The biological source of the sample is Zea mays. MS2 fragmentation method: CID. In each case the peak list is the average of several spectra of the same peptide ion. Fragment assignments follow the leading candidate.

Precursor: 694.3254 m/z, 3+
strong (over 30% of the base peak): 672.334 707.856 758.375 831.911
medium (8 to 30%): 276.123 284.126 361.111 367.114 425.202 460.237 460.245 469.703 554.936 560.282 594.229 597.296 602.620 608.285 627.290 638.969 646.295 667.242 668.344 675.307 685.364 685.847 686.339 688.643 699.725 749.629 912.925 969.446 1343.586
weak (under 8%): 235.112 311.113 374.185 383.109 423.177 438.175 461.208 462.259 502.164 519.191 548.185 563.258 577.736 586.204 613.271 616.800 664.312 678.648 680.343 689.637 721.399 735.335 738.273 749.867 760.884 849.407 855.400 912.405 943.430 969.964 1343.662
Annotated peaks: y4 = 460.245, y5 = 597.296, y6 = 668.344, y12 = 1343.662, y12^2 = 672.334, y13^2 = 707.856, y14^2 = 758.375, y15^2 = 831.911, y17^3 = 627.290, y18^3 = 646.295, y19^3 = 675.307, b7 = 667.242, b8 = 738.273, y14-NH3^2 = 749.867, b6-H2O = 548.185, b12-NH3^2 = 577.736, precursor-NH3^3 = 688.643
Proposed sequence: GSGGC(+57.02)FTAPQAHEIAHGLDR (90%)
PTMs: carbamidomethylation on C5 | Molecular formula: C87H133N29O29S | Intensity explained: 44% | Order not shown by the fragments: G4-C5, P9-I14, G17-R20